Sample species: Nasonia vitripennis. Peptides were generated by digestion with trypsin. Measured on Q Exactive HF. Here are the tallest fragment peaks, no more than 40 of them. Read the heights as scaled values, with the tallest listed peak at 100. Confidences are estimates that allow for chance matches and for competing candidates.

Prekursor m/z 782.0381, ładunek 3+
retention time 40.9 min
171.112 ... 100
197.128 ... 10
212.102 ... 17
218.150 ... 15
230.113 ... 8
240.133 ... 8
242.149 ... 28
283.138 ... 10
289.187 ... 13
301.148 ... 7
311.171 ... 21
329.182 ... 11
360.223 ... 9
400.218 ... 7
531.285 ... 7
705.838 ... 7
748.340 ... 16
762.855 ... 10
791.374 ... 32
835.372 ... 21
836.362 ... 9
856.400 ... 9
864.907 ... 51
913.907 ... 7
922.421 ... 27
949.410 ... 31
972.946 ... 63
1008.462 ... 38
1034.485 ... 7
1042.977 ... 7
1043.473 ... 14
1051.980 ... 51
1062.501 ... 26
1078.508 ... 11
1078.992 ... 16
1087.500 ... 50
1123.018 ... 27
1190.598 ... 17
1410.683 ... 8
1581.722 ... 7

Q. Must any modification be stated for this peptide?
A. Yes, the peptide has carbamidomethylation on C18.

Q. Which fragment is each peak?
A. y2 218.150, y3 289.187, y4 360.223, y6 531.285, y8 748.340, y9 835.372, y10 949.410, y11 1062.501, y12 1190.598, y14 1410.683, y14^2 705.838, y15^2 762.855, y16^2 791.374, y17^2 864.907, y18^2 922.421, y19^2 972.946, y20^2 1008.462, y21^2 1051.980, y22^2 1087.500, y23^2 1123.018, b2 171.112, b3 242.149, b4 329.182, b5 400.218, y17-17^2 856.400, y18-17^2 913.907, y21-18^2 1042.977, y21-17^2 1043.473, y22-17^2 1078.992, b4-18 311.171, int. AAS-18 212.102, int. AAS 230.113, int. AASA 301.148

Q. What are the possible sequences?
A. VAASATDFGNGYKLNSGC[Carbamidomethyl]GNAAAK, very high, 99%

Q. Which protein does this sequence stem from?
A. Apolipophorins (100120378, A0A7M7G5E8), residues 2958 to 2981.

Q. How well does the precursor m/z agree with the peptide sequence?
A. theoretical_mz=782.0377; error=+0.5 ppm.

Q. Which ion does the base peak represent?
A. That peak, m/z 171.112, is b2: the first 2 residues (VA), charge 1+.